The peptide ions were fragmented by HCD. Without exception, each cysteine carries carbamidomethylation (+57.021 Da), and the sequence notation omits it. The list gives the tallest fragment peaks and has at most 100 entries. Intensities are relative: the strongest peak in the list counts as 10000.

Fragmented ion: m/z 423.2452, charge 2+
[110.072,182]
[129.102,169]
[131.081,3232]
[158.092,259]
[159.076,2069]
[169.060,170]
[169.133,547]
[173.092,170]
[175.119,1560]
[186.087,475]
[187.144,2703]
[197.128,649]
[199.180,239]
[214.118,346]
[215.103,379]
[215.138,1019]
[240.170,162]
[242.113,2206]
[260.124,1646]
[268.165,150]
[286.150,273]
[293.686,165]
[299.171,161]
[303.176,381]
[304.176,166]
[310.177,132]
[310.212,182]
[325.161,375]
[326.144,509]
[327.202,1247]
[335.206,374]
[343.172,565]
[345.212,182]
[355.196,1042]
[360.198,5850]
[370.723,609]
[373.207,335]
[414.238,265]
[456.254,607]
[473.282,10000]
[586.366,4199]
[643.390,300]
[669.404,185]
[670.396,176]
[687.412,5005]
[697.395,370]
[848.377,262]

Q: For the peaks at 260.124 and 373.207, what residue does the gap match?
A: Observed 113.083, residue mass 113.084, matched to leucine or isoleucine (L/I).

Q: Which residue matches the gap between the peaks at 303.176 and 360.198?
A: The spacing comes out at 57.022. That corresponds to glycine (G), residue mass 57.021.

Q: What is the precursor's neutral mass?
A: M = (m/z − 1.00728) × 2 = 844.476 Da.

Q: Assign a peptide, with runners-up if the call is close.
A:
  SATLLGQR [99%]

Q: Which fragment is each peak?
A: 175.12 y1+ | 303.18 y2+ | 360.20 y3+ | 473.28 y4+ | 586.37 y5+ | 293.69 y5++ | 687.41 y6+ | 159.08 b2+ | 260.12 b3+ | 373.21 b4+ | 158.09 y1-NH3+ | 286.15 y2-NH3+ | 343.17 y3-NH3+ | 456.25 y4-NH3+ | 669.40 y6-H2O+ | 335.21 y6-H2O++ | 370.72 y7-H2O++ | 242.11 b3-H2O+ | 355.20 b4-H2O+ | 131.08 a2+ | 345.21 a4+ | 414.24 prec-H2O++ | 173.09 int AT | 186.09 int GQ | 187.14 int TL-CO | 197.13 int TL-H2O | 215.14 int TL | 299.17 int LGQ

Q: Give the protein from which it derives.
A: T-complex protein 10A homolog 1 (TCP10L, Q8TDR4), residues 149 to 156.